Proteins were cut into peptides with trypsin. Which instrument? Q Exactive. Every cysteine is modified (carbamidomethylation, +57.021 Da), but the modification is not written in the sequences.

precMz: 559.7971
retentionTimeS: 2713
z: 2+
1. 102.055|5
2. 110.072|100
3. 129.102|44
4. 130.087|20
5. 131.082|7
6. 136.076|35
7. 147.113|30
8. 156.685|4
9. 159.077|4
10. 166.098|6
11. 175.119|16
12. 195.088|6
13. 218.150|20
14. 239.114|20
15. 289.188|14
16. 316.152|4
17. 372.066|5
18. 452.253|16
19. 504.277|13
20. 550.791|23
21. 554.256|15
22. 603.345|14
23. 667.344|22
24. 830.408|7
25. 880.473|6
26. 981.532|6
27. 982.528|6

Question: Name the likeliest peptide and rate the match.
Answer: HTTDVIYAAK (confidence 0.99)

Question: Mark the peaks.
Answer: 110.072: imm. H | 129.102: y1-H2O | 130.087: y1-NH3 | 136.076: imm. Y | 147.113: y1 | 218.150: y2 | 239.114: b2 | 289.188: y3 | 316.152: internal TDV | 452.253: y4 | 550.791: precursor-H2O^2 | 554.256: b5 | 667.344: b6 | 830.408: b7 | 880.473: y8 | 981.532: y9 | 982.528: y9 M+1

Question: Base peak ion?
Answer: At m/z 110.072: imm. H, corresponding to the immonium ion of histidine.